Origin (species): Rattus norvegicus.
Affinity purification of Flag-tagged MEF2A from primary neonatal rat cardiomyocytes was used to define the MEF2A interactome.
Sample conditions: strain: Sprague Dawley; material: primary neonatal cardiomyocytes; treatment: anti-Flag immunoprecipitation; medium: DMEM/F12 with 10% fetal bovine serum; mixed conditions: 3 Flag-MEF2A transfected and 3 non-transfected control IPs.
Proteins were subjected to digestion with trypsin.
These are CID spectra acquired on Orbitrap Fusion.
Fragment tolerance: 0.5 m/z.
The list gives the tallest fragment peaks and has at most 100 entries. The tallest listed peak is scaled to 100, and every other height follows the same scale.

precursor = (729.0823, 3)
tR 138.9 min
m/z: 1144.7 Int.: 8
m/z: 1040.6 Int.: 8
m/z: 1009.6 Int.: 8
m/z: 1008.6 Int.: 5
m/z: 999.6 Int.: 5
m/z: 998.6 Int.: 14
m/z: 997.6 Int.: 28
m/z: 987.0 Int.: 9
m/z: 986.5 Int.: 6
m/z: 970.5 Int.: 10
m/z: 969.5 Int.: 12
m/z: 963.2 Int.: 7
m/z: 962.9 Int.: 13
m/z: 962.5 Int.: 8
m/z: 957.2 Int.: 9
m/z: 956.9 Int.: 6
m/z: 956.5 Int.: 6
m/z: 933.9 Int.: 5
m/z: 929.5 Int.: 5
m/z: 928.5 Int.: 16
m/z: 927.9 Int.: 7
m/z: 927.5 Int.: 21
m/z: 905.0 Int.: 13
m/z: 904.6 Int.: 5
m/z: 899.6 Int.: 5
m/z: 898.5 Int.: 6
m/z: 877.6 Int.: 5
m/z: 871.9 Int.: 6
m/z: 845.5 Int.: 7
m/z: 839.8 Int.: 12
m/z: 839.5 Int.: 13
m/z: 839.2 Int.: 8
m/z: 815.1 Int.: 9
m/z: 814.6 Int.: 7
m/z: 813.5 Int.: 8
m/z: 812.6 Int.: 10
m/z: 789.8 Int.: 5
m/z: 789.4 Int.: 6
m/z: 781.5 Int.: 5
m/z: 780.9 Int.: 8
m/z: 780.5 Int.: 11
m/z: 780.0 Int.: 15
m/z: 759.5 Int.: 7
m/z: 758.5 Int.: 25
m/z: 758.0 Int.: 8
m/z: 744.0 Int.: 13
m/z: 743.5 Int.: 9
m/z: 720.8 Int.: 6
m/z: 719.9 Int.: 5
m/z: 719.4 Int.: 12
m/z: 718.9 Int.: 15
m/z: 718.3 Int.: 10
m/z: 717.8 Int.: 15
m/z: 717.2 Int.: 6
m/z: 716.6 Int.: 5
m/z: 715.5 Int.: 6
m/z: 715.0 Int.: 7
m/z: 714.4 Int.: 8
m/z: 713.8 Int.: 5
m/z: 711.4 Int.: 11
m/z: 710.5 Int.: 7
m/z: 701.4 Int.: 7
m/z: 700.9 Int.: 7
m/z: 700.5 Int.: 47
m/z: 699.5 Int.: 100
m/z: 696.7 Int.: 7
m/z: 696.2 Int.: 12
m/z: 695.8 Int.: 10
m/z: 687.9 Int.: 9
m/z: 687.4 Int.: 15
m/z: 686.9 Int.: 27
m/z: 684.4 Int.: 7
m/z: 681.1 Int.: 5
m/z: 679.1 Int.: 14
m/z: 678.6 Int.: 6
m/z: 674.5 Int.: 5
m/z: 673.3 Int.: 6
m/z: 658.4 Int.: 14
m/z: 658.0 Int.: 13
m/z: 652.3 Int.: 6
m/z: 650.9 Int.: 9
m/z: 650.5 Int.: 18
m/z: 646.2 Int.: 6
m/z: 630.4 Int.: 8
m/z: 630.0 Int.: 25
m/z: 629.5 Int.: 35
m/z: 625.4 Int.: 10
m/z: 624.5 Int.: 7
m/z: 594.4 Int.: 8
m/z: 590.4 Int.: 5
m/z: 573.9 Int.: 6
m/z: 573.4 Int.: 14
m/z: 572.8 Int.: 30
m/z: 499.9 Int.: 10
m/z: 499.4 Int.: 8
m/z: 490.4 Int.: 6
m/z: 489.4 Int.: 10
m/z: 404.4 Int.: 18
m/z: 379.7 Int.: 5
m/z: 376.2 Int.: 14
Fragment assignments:
489.4	y4
699.5	y6 +PI
812.6	y7 +I
927.5	y8 +D
1040.6	y9 +I
594.4	y10++ +F
404.4	b1 +(itraq8)-V
898.5	b7
997.6	b8 +V
1144.7	b9 +F
572.8	b9++
629.5	b10++ +I
686.9	b11++ +D
743.5	b12++ +I
700.5	y6 M+1
998.6	b8 M+1
Sequence: (itraq8)-VAPTPAGVFIDIPISNIR via the M+1 peak
Estimated confidence: tentative
Other candidates: none in contention